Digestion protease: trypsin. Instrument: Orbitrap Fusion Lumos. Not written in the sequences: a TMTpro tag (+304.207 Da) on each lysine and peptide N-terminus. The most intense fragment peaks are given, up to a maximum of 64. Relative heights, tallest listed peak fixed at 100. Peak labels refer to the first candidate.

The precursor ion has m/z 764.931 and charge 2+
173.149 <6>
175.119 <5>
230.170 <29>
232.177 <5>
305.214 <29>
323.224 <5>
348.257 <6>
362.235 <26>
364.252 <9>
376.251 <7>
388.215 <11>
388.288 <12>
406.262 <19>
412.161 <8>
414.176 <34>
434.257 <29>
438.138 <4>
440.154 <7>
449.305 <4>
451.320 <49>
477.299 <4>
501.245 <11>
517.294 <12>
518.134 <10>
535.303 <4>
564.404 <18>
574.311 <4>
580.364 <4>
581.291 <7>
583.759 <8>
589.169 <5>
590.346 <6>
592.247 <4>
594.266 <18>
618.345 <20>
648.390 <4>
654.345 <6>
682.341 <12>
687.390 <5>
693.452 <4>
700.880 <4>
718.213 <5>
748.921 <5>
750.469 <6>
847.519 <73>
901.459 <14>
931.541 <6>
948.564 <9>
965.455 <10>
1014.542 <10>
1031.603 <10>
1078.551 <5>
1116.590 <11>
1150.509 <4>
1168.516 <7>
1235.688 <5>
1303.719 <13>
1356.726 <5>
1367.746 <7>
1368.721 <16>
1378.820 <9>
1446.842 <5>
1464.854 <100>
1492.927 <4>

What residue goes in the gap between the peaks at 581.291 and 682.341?
The spacing of 101.050 matches threonine (T), whose residue mass is 101.048.

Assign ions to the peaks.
[(451.320, "y1"), (564.404, "y2"), (693.452, "y3"), (750.469, "y4"), (847.519, "y5"), (948.564, "y6"), (434.257, "b1"), (581.291, "b2"), (682.341, "b3"), (965.455, "b6"), (1078.551, "b7"), (931.541, "y6-NH3"), (1031.603, "y7-CH4SO"), (517.294, "b2-CH4SO"), (618.345, "b3-CH4SO"), (901.459, "b6-CH4SO"), (1014.542, "b7-CH4SO"), (406.262, "a1"), (654.345, "a3"), (305.214, "whole tag")]

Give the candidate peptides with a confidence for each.
EM[Oxidation]TPGEIK (99%)

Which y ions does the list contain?
y1, y2, y3, y4, y5 and y6.

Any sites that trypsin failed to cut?
It has none.

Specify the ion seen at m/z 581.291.
At m/z 581.291 the ion is b2, which denotes the first 2 residues (EM), charge 1+.

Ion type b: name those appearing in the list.
b1, b2, b3, b6 and b7.